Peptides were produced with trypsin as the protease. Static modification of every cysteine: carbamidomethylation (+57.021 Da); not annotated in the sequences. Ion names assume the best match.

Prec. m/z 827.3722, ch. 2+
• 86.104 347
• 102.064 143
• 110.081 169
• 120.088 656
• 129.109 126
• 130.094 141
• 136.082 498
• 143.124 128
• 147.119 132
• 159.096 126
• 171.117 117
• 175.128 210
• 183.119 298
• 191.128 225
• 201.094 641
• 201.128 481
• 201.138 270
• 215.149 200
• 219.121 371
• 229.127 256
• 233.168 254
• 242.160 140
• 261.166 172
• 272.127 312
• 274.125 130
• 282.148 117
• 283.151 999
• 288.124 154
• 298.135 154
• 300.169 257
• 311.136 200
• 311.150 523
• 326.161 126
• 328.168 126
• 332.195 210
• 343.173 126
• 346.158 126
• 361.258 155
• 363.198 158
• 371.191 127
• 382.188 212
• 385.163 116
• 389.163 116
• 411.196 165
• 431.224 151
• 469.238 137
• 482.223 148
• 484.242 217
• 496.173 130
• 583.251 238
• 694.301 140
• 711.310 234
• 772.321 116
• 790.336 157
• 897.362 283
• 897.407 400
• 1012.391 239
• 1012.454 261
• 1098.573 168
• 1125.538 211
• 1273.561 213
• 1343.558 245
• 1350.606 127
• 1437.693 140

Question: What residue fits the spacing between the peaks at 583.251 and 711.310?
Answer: A residue mass of 128.059, that of glutamine (Q), matches the observed gap of 128.059.

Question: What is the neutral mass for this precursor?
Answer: Subtract 1.00728 from the m/z and multiply the result by 2: 1652.730 Da.

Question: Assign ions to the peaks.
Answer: 283.151 [a2], 311.136 [b2], 332.195 [internal-AFL], 346.158 [y3-17], 382.188 [b3], 583.251 [y5], 694.301 [y6-17], 711.310 [y6], 897.407 [y7], 1012.454 [y8], 1125.538 [y9], 1273.561 [b10-18]

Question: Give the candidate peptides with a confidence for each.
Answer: YFAFLDWQGYGMR
Probability: 99%

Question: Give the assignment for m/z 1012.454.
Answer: The peak at m/z 1012.454 is assigned to y8, which represents the last 8 residues (DWQGYGMR), charge 1+.

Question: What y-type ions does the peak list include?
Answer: y5, y6, y7, y8 and y9.